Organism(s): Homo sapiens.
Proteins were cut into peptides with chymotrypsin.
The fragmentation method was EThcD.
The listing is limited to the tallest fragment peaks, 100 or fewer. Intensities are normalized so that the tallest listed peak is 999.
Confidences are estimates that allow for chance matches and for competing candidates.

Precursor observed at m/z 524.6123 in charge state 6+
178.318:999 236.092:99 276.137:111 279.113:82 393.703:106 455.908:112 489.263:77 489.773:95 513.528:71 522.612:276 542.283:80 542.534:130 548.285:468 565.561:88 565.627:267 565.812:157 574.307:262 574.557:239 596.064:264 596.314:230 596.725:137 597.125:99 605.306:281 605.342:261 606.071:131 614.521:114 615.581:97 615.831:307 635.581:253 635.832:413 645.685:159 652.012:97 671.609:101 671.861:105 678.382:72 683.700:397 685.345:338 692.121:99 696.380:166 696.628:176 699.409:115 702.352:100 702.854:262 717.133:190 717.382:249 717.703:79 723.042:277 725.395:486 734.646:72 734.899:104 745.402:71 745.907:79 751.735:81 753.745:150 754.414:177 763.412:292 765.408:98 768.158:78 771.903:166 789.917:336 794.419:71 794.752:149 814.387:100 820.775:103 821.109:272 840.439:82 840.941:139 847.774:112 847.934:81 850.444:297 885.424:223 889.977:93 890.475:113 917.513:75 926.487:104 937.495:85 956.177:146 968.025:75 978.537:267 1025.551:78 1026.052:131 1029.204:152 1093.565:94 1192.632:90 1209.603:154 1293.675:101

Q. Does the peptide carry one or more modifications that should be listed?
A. Affirmative: carbamidomethylation on C2.

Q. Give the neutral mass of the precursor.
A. 3141.630 Da = 6 × (m/z − 1.00728).

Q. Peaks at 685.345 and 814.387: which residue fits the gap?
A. The match is glutamate (E): gap 129.042, residue mass 129.043.

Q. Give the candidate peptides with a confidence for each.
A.
* TC(cam)VVAHEALPNRVTERTVDKSTGKPTLY | 99%

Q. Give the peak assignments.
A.
mz,ion
678.382,y6
605.342,z5
763.412,z7 +TG
850.444,z8 +S
978.537,z9 +K
489.773,z9^2
1093.565,z10 +D
1192.632,z11 +V
1293.675,z12 +T
725.395,z13^2 +R
789.917,z14^2 +E
840.439,z15^2 +T
889.977,z16^2 +V
968.025,z17^2 +R
645.685,z17^3
683.700,z18^3 +N
753.745,z20^3 +LP
279.113,c2 +TC(cam)
548.285,c5 +VVA
685.345,c6 +H
814.387,c7 +E
885.424,c8 +A
1209.603,c11 +LPN
605.306,c11^2
455.908,c12^3 +R
522.612,c14^3 +VT
847.934,c15^2 +E
565.627,c15^3
1026.052,c18^2 +RTV
765.408,c20^3 +DK
794.419,c21^3 +S
596.314,y11-17^2
794.752,c21^3 M+1
840.941,z15^2 M+1
890.475,z16^2 M+1

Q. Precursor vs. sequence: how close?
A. The computed m/z is 524.6113; the error is therefore +1.9 ppm.

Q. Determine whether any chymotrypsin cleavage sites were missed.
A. Missed sites: 1, after L27.